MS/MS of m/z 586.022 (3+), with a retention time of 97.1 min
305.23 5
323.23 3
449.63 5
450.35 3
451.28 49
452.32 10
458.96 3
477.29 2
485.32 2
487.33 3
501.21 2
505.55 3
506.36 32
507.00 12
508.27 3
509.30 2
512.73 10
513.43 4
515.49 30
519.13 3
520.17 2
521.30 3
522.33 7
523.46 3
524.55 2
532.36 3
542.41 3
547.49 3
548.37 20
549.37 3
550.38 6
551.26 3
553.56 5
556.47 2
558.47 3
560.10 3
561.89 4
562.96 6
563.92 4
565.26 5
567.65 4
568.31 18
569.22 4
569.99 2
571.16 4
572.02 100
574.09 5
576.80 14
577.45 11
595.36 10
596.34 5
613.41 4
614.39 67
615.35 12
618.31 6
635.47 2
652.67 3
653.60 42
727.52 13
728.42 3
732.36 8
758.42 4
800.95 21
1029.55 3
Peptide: [+304.2071]-TAAPSPSLLYK[+304.2071] (prob. 0.99)
Chemical formula: C69[13C]14H136N14[15N]4O22; Share of listed intensity explained: 63%; Source protein: Death-inducer obliterator 1 (DIDO1, Q9BTC0); Measured neutral mass: 1755.044 Da; Order taken from the database: T1-A2, P6-L8
Annotation: 451.28 -> y1, 614.39 -> y2, 727.52 -> y3, 512.73 -> y6^2, 556.47 -> y7^2, 477.29 -> b2, 548.37 -> b3, 732.36 -> b5, 1029.55 -> b8, 515.49 -> b8^2, 572.02 -> b9^2, 653.60 -> b10^2, 506.36 -> b8-H2O^2, 452.32 -> y1 isotope, 549.37 -> b3 isotope, 615.35 -> y2 isotope, 728.42 -> y3 isotope

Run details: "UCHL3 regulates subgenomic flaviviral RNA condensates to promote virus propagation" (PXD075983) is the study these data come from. The sample material stems from Homo sapiens. The sample: strain: HEK293; material: streptavidin pulldown of cell lysate; extract: biotinylated proteins (BASU proximity labelling, streptavidin enrichment); mixed conditions: ZIKV sfRNA-BoxB or control RNA motif, Zika virus or mock infection. Proteolytic enzyme: trypsin. Acquired on Q Exactive HF with CID. Fragments were measured at unit resolution, so match them within 0.5 m/z.